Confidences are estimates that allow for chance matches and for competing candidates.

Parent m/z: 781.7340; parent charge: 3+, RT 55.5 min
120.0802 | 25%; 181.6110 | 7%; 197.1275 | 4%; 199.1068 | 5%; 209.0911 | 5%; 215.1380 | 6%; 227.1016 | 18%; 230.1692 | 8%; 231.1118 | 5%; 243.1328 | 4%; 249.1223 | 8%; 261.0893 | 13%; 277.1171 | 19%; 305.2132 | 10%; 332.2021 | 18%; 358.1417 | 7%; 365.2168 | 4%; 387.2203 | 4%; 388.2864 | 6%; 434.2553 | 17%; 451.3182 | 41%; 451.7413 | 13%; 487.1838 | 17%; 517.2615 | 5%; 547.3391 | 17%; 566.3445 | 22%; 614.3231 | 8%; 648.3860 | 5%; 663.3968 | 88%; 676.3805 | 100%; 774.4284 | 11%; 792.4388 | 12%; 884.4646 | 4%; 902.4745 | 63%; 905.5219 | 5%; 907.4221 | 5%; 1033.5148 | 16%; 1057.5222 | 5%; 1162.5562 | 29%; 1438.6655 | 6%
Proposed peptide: (+304.21)-ELEPEMEFEIEPDK(+304.21) 99%
Mods: a TMTpro tag on the N-terminus and a TMTpro tag on K14; Matched intensity: 89%; Bonds covered: 11 of 13; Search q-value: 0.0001; Species: Homo sapiens; Residues whose order the peaks leave open: P4-E5, F8-E9
Fragment ions: [(120.0802, "immonium F"), (199.1068, "internal EP-CO"), (209.0911, "internal EP-H2O"), (215.1380, "internal LE-CO"), (227.1016, "internal EP"), (243.1328, "internal LE"), (249.1223, "internal EF-CO"), (261.0893, "internal EM"), (277.1171, "internal EF"), (305.2132, "whole tag"), (332.2021, "y3++"), (358.1417, "internal PEM"), (434.2553, "b1"), (451.3182, "y1"), (487.1838, "internal EPEM"), (547.3391, "b2"), (566.3445, "y2"), (648.3860, "a3"), (663.3968, "y3"), (676.3805, "b3"), (774.4284, "y4-H2O"), (792.4388, "y4"), (884.4646, "b5-H2O"), (902.4745, "b5"), (905.5219, "y5"), (1033.5148, "b6"), (1162.5562, "b7"), (1438.6655, "b9")]

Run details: The sample derives from Homo sapiens. Recorded for this sample: material: Merkel cell carcinoma cells. Enzymatic digestion was performed using trypsin. The spectra come from Orbitrap Eclipse, and fragmentation was by HCD.